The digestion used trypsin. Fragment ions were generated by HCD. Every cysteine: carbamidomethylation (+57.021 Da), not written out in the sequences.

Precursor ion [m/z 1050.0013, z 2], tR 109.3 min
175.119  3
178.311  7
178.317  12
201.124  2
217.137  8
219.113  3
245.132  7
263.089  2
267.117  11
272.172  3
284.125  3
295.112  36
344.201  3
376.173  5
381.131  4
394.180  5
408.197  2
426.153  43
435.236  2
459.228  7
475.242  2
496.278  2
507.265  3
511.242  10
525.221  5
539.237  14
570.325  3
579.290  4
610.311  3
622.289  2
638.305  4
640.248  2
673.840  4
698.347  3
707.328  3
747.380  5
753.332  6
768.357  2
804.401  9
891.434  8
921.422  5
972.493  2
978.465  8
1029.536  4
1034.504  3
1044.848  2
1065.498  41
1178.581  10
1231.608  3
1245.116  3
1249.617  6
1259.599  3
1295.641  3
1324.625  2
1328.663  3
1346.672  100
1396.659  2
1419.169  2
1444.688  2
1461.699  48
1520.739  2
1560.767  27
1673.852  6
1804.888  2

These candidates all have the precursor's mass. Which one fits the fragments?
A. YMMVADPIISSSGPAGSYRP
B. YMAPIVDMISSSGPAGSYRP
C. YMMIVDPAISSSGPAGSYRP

C, namely YMMIVDPAISSSGPAGSYRP. How many b and y ions match? 17 for A, 14 for B and 23 for C.

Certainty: 0.99
Assigned peaks: 201.124 int(IS), 217.137 int(MI-CO), 245.132 int(MI), 263.089 int(MM), 267.117 a2+, 272.172 y2+, 284.125 int(DPA), 295.112 b2+, 344.201 int(MIV), 376.173 int(MMI), 426.153 b3+, 435.236 y3+, 459.228 int(MIVD), 475.242 int(MMIV), 511.242 a4+, 539.237 b4+, 579.290 y5+, 610.311 a5+, 638.305 b5+, 673.840 y14++, 747.380 y7+, 753.332 b6+, 804.401 y8+, 891.434 y9+, 921.422 b8+, 978.465 y10+, 1034.504 b9+, 1065.498 y11+, 1178.581 y12+, 1231.608 y13-H2O+, 1249.617 y13+, 1328.663 y14-H2O+, 1346.672 y14+, 1461.699 y15+, 1560.767 y16+, 1673.852 y17+, 1804.888 y18+